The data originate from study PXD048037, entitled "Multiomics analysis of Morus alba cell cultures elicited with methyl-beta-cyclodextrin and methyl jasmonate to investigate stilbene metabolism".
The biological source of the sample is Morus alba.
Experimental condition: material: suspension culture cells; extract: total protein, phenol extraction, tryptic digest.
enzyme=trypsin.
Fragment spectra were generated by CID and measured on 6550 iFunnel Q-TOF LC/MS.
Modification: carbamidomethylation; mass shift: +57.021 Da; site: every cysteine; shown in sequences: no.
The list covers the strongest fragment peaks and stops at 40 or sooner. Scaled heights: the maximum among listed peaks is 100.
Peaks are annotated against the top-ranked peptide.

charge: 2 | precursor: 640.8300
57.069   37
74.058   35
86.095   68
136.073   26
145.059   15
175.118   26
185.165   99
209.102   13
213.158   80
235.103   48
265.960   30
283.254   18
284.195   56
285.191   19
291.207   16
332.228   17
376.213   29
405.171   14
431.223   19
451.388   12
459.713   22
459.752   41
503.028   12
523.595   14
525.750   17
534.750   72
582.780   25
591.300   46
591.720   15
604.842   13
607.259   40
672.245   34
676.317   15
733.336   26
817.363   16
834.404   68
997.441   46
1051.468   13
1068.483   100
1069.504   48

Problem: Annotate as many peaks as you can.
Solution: [(332.228, "y3 +GKK"), (676.317, "y6 +NDD"), (733.336, "y7 +G"), (997.441, "y9 +YT"), (1068.483, "y10 +A"), (534.750, "y10++"), (591.300, "y11++ +I"), (213.158, "b2 +VI"), (284.195, "b3 +A"), (834.404, "b8"), (1051.468, "y10-NH3"), (525.750, "y10-H2O++"), (582.780, "y11-NH3++"), (817.363, "b8-NH3"), (185.165, "a2"), (74.058, "immonium T"), (86.095, "immonium L/I"), (136.073, "immonium Y")]

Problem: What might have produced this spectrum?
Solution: VIAYTGNDDGKK
Certainty: 99%

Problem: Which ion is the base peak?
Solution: The annotation at m/z 1068.483 is y10, which stands for the last 10 residues (AYTGNDDGKK), charge 1+.

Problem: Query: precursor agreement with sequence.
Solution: The theoretical value, m/z 640.8277, yields a relative error of +3.6 ppm.